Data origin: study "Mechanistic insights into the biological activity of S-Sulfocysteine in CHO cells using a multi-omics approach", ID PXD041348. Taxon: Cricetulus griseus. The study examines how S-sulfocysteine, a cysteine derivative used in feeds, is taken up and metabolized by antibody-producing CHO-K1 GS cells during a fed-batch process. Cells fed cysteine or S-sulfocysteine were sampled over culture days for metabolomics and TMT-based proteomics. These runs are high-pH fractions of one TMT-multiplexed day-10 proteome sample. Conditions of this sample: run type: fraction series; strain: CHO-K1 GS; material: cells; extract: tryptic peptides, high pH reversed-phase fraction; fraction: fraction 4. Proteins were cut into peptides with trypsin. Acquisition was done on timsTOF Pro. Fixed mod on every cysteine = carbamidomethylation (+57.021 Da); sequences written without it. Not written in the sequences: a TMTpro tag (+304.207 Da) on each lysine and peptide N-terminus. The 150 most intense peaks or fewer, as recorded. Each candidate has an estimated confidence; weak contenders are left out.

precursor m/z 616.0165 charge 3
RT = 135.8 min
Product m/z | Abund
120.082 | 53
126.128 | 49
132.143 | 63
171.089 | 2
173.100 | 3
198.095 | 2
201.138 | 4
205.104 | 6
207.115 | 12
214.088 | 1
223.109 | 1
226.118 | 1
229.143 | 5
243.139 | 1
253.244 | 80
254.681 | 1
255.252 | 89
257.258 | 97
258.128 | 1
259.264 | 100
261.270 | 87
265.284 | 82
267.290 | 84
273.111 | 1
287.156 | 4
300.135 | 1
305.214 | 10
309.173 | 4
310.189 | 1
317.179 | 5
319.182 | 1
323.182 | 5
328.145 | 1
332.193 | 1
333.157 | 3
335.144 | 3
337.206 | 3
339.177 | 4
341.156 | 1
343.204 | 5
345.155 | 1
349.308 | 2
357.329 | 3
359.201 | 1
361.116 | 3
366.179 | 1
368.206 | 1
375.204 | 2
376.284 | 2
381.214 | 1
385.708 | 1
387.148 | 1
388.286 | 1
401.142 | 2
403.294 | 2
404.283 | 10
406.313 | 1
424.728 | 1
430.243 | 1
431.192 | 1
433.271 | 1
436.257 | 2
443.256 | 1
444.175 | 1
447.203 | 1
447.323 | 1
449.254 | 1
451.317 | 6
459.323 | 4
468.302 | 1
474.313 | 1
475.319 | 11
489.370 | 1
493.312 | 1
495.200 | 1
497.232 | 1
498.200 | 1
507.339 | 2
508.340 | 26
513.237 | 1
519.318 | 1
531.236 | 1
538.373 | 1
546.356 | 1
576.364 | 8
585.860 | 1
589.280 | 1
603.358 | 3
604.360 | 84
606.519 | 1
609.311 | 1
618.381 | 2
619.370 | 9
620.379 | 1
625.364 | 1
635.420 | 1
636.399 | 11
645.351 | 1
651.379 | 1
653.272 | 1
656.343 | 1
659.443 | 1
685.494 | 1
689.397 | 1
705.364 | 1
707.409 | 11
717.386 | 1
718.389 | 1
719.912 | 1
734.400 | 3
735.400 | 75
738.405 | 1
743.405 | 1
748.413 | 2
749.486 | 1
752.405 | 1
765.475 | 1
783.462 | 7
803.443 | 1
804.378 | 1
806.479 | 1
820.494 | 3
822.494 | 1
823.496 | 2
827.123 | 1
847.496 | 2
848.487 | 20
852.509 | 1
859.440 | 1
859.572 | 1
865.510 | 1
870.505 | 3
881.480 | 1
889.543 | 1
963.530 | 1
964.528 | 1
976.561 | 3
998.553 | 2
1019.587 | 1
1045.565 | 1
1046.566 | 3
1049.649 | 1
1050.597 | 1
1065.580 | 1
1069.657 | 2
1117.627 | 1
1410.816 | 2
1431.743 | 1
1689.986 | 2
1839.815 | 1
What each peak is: y1 at 451.317, y2 at 508.340, y3 at 636.399, y4 at 783.462, y5 at 870.505, y6 at 998.553, b1 at 404.283, b2 at 475.319, b3 at 604.360, b4 at 735.400, b5 at 848.487, y3-NH3 at 619.370, y3-NH3^2+ at 310.189, b4-H2O at 717.386, b7-H2O at 1045.565, a1 at 376.284, a2 at 447.323, a3 at 576.364, a4 at 707.409, a5 at 820.494, int(FQG) at 333.157, immonium F at 120.082, tag ion at 305.214, tag reporter at 126.128, tag reporter at 132.143, y3-NH3 isotope at 620.379, b4-H2O isotope at 718.389
Peptide: VAEMLQSFQGK [very high]
Monoisotopic mass: 1845.0316 Da
Explained intensity: 37%
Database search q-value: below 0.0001
Protein: NADH-ubiquinone oxidoreductase 75 kDa subunit, mitochondrial (Ndufs1, G3HDL7)
Species: Cricetulus griseus
Observed mass: 1845.028 Da
Order not fixed by the main ion series: none